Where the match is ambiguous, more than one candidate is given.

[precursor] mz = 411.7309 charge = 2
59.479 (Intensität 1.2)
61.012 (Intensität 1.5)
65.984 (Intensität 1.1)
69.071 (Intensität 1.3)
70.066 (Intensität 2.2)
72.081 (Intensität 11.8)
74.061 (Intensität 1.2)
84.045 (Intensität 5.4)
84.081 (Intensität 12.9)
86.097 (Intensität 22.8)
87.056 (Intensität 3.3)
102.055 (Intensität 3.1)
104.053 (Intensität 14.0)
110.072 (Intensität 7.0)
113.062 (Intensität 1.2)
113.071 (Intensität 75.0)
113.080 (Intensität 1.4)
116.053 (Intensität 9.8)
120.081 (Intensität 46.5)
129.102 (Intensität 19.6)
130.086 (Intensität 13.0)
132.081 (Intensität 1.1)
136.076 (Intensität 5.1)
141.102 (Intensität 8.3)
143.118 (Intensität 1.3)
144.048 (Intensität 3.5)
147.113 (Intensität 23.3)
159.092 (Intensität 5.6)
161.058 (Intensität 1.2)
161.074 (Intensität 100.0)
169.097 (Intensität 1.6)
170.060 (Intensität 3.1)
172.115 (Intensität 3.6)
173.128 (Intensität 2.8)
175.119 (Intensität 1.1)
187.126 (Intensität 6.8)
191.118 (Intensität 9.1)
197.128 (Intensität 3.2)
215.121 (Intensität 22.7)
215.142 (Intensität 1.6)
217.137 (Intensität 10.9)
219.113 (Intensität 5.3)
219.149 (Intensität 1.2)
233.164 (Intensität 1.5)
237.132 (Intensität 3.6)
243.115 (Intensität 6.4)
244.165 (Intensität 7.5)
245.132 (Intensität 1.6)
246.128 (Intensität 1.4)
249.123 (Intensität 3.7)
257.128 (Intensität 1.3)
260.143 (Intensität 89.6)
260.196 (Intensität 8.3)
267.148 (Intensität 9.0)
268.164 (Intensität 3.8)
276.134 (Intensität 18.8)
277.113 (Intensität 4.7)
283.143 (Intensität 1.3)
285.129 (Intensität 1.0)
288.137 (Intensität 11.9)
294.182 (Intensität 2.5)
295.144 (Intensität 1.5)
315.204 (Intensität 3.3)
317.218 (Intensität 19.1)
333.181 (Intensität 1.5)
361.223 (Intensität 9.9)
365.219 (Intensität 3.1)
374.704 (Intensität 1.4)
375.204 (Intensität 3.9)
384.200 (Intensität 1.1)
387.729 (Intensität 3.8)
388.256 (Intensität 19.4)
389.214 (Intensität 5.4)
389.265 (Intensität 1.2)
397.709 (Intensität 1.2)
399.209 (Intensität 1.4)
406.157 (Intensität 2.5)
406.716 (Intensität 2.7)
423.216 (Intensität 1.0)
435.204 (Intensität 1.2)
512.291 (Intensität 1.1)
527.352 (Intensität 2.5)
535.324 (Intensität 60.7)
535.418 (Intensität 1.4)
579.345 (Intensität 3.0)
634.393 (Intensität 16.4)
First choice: [Carbamidomethyl]-MVFAGLK, probability 85%
PTMs: carbamidomethylation on the N-terminus; Formula: C38H63N9O9S; Calculated mass: 821.4469 Da; Precursor mass error: +0.4 ppm; Intensity explained: 64%; Bond coverage: 6 of 6; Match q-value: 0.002; Precursor neutral mass: 821.447 Da; Residues whose order the peaks leave open: none
Peak annotations: 72.081 = V immonium, 84.081 = K-NH3 immonium, 86.097 = L/I immonium, 104.053 = M immonium, 120.081 = F immonium, 129.102 = y1-H2O+, 130.086 = y1-NH3+, 147.113 = y1+, 161.074 = a1+, 191.118 = internal-FA-CO, 219.113 = internal-FA, 260.143 = a2+, 260.196 = y2+, 268.164 = y5++, 276.134 = internal-FAG, 288.137 = b2+, 317.218 = y3+, 375.204 = internal-VFAG, 388.256 = y4+, 435.204 = b3+, 535.324 = y5+, 634.393 = y6+

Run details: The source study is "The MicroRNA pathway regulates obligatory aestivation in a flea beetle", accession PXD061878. Sample: Psylliodes chrysocephalus. The sample: material: whole body, adult females (pool of 4). The digestion used trypsin. The spectra come from Q Exactive, and fragmentation was by HCD.